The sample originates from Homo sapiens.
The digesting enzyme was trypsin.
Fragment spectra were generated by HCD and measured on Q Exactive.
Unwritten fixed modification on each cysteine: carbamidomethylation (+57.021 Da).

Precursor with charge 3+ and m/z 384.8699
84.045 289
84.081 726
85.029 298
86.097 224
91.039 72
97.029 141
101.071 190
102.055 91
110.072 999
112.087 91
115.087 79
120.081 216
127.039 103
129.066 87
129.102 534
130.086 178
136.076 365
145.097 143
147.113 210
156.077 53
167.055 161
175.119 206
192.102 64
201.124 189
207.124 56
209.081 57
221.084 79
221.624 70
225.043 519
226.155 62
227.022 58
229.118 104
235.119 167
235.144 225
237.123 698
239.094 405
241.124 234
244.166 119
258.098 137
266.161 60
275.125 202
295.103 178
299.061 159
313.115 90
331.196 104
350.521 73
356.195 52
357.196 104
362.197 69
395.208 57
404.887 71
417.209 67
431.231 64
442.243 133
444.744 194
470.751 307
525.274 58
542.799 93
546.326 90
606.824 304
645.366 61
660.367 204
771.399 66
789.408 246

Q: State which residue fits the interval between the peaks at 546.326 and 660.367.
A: The gap comes to 114.041. The residue that fits is asparagine (N), residue mass 114.043.

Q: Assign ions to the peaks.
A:
- 147.113: y1+
- 244.166: y2+
- 331.196: y3+
- 546.326: y5+
- 660.367: y6+
- 789.408: y7+
- 395.208: y7++
- 444.744: y8++
- 129.102: y1-H2O+
- 130.086: y1-NH3+
- 226.155: y2-H2O+
- 771.399: y7-H2O+
- 237.123: a2+
- 417.209: internal NSKS
- 84.045: imm. E-H2O
- 84.081: imm. K-NH3
- 102.055: imm. E
- 136.076: imm. Y

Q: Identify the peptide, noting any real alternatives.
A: TYVENSKSPK [high, 99%]